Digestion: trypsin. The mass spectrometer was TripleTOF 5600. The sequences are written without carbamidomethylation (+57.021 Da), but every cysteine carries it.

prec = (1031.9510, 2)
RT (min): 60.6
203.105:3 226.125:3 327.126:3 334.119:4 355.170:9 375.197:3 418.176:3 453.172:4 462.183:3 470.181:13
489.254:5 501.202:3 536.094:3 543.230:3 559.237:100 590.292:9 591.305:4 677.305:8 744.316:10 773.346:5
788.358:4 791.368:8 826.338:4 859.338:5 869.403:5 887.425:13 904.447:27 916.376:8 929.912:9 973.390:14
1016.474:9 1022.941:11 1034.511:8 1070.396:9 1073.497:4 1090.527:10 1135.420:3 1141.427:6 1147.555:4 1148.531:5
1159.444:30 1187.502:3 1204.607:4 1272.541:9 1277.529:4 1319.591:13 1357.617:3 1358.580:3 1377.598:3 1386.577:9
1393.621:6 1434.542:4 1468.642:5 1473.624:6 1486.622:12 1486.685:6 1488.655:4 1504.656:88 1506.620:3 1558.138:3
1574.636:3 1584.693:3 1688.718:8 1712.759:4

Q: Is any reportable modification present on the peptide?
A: No modification to report.

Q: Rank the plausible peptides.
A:
1. VQFNTSNIEGGGDGQPQEDA 0.99

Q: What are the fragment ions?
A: 334.12 -> y3; 375.20 -> b3; 462.18 -> y4; 489.25 -> b4; 559.24 -> y5; 590.29 -> b5; 744.32 -> y7; 773.35 -> b7-18; 791.37 -> b7; 859.34 -> y8; 887.43 -> b8-17; 904.45 -> b8; 916.38 -> y9; 973.39 -> y10; 1016.47 -> b9-17; 1022.94 -> precursor-18^2; 1073.50 -> b10-17; 1090.53 -> b10; 1141.43 -> y12-18; 1147.56 -> b11; 1159.44 -> y12; 1272.54 -> y13; 1319.59 -> b13; 1358.58 -> b14-18; 1386.58 -> y14; 1473.62 -> y15; 1486.69 -> b15-18; 1504.66 -> b15; 1574.64 -> y16; 1584.69 -> b16-17; 1688.72 -> y17; 1712.76 -> b17-17